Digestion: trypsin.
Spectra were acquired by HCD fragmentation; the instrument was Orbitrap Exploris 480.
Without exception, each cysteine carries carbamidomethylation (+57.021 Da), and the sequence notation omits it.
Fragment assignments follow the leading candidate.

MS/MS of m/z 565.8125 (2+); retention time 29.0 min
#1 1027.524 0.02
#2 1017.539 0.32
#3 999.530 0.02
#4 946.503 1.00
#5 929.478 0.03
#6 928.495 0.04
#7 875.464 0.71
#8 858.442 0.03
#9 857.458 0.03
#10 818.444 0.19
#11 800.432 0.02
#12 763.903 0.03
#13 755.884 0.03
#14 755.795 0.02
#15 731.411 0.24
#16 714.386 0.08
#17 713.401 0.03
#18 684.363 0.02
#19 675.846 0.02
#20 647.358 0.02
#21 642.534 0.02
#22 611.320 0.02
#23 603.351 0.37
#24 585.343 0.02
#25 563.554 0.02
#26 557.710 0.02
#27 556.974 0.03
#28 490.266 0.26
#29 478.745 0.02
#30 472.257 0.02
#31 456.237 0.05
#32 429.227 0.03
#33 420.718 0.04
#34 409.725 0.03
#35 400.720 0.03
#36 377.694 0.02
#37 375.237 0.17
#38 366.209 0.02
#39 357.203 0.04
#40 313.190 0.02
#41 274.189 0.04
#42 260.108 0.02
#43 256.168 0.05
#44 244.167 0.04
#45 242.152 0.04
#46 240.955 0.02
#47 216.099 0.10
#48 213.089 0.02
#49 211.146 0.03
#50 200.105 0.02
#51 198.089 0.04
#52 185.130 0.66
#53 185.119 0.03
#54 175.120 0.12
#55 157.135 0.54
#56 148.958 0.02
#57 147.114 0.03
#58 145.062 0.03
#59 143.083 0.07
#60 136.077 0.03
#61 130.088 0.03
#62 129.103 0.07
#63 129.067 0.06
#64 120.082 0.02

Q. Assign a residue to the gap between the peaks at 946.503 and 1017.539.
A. The difference is 71.036, which corresponds to alanine (A), residue mass 71.037.

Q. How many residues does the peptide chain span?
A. 11 residues.

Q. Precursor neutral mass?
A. Using (m/z − 1.00728) × 2, the mass is 1129.610 Da.

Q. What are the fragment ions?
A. [(175.120, "y1 +R"), (274.189, "y2 +V"), (375.237, "y3 +T"), (490.266, "y4 +D"), (603.351, "y5 +L"), (731.411, "y6 +Q"), (366.209, "y6^2"), (818.444, "y7 +S"), (409.725, "y7^2"), (875.464, "y8 +G"), (946.503, "y9 +A"), (1017.539, "y10 +A"), (185.130, "b2 +LA"), (256.168, "b3 +A"), (313.190, "b4 +G"), (472.257, "y4-H2O"), (585.343, "y5-H2O"), (713.401, "y6-H2O"), (714.386, "y6-NH3"), (357.203, "y6-H2O^2"), (800.432, "y7-H2O"), (400.720, "y7-H2O^2"), (857.458, "y8-H2O"), (858.442, "y8-NH3"), (429.227, "y8-H2O^2"), (928.495, "y9-H2O"), (929.478, "y9-NH3"), (999.530, "y10-H2O"), (157.135, "a2"), (129.067, "int(AG)"), (143.083, "int(AA)"), (145.062, "int(GS)"), (198.089, "int(SQ-H2O)"), (200.105, "int(AAG)"), (216.099, "int(SQ)"), (242.152, "int(QL)")]

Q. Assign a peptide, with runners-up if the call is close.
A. LAAGSQLDTVR (prob. 99%)

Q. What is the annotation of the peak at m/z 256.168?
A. The signal at m/z 256.168 corresponds to b3, namely the first 3 residues (LAA), charge 1+.

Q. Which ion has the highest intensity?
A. Ion: y9. m/z: 946.503. Corresponds to the last 9 residues (AGSQLDTVR), charge 1+.

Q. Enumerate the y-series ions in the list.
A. y1, y2, y3, y4, y5, y6, y7, y8, y9 and y10.